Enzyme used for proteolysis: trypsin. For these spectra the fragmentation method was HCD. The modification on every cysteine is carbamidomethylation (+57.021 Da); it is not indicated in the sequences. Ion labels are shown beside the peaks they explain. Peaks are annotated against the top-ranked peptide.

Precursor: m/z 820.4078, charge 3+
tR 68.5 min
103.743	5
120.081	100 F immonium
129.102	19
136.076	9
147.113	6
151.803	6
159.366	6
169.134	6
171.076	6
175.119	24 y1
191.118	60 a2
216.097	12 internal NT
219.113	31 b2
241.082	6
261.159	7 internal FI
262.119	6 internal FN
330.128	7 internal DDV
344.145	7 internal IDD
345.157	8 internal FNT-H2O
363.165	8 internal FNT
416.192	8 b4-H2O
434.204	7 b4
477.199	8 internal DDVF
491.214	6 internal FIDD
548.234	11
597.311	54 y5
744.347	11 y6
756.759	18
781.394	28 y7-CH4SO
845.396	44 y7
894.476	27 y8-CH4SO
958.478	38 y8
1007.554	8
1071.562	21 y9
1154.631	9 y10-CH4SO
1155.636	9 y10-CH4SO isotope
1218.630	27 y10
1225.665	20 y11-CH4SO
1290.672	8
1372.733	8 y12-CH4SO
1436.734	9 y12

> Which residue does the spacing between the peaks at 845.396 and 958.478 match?
The step is 113.082; leucine or isoleucine (L/I) has residue mass 113.084 and matches it.

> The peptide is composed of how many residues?
Length: 21 residues.

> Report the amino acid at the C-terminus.
R = arginine.

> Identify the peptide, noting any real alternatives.
- AFNTFIDDVFAFIITM(+15.99)PTSHR, high, 99%

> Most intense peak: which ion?
m/z 120.081, ion F immonium, the immonium ion of phenylalanine.

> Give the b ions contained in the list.
b2 and b4.

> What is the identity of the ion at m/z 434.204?
mz=434.204; ion=b4; description=the first 4 residues (AFNT), charge 1+